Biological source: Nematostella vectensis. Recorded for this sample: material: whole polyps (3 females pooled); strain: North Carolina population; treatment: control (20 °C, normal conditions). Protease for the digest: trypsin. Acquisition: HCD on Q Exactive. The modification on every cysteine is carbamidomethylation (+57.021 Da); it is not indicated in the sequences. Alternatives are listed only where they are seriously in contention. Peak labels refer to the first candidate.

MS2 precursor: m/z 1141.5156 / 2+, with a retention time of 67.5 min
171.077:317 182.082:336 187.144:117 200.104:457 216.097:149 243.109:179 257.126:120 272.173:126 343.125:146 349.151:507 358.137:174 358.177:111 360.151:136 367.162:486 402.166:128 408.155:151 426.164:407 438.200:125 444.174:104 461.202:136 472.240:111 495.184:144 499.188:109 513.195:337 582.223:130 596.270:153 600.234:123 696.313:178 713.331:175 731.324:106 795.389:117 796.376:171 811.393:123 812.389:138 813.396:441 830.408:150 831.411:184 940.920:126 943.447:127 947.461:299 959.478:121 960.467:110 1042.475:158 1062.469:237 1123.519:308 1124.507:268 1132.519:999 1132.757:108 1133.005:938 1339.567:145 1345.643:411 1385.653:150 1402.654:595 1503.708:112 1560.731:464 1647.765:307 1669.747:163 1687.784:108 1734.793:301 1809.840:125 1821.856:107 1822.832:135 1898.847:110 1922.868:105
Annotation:
- 182.082: y1 +Y
- 367.162: y3 +QG
- 438.200: y4 +A
- 596.270: y6 +GT
- 947.461: y9 +HTL
- 1062.469: y10 +D
- 1345.643: y13 +PSV
- 1402.654: y14 +G
- 1503.708: y15 +T
- 1560.731: y16 +G
- 1647.765: y17 +S
- 1734.793: y18 +S
- 1821.856: y19 +S
- 1922.868: y20 +T
- 216.097: b2 +QS
- 360.151: b4 +GS
- 461.202: b5 +T
- 349.151: y3-18
- 1385.653: y14-17
- 343.125: b4-17
- 444.174: b5-17
- 1669.747: b18-17
- 1898.847: b21-17
- 1042.475: b23-17^2
- 1132.519: prec-18^2
- 1133.005: prec-17^2
- 200.104: internal AQ
- 257.126: internal AQG
Suggested sequence: QSGSTSSSGTGPSVDHTLGTAQGY, 0.99
PTMs: none | Molecular formula: C92H144N28O40 | Calculated mass: 2281.0095 Da | Error: +3.1 ppm | Matched intensity: 58% | Cleavages seen: 15 of 23 | Protein match: Uncharacterized protein (NEMVEDRAFT_v1g198667, A7RL30) | Location: 748-771 | Neutral mass: 2281.017 Da